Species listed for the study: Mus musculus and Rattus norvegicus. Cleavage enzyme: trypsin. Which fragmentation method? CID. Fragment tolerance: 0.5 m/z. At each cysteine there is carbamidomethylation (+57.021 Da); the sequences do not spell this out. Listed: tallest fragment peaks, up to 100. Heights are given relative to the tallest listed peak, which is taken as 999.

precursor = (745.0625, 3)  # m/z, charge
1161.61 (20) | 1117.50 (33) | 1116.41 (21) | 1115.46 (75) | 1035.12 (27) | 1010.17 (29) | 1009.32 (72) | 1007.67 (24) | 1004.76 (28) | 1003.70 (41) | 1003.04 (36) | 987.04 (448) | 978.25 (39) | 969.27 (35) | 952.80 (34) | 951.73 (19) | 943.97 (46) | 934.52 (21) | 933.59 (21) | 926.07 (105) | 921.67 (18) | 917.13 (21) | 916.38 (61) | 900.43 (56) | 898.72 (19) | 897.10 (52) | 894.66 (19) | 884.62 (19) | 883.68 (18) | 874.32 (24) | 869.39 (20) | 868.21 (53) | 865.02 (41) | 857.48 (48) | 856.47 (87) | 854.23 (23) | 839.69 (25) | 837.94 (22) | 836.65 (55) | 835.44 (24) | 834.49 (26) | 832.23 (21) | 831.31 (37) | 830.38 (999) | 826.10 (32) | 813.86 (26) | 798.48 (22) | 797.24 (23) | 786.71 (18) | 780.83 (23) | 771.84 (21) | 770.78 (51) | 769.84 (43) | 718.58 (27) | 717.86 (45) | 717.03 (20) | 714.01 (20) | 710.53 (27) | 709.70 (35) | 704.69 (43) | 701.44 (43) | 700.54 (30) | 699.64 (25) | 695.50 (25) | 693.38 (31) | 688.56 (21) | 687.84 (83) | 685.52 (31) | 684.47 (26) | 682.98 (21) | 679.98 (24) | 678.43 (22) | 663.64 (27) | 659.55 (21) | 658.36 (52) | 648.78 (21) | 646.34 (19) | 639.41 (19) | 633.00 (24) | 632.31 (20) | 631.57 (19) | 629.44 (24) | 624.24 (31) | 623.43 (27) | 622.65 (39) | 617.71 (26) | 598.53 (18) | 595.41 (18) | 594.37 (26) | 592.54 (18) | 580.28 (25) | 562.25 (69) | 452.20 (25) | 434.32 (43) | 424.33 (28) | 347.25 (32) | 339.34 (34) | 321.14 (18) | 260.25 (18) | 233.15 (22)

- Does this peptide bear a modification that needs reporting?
  No reportable modification.

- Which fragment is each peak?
  * 434.32 = y4
* 685.52 = b6
* 693.38 = y7
* 856.47 = y8
* 857.48 = y8 iso1
* 987.04 = y18^2+

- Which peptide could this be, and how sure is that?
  {"FIPMPVLYGVFLYMGASSLK": "very high, 99%"}

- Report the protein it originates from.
  Sodium-driven chloride bicarbonate exchanger (Slc4a10, Q5DTL9, Mus musculus), residues 932 to 951; number of other genes with the same peptide: 1.

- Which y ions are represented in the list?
  y4, y7, y8 and y18.

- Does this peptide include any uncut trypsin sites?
  No.

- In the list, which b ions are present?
  b6.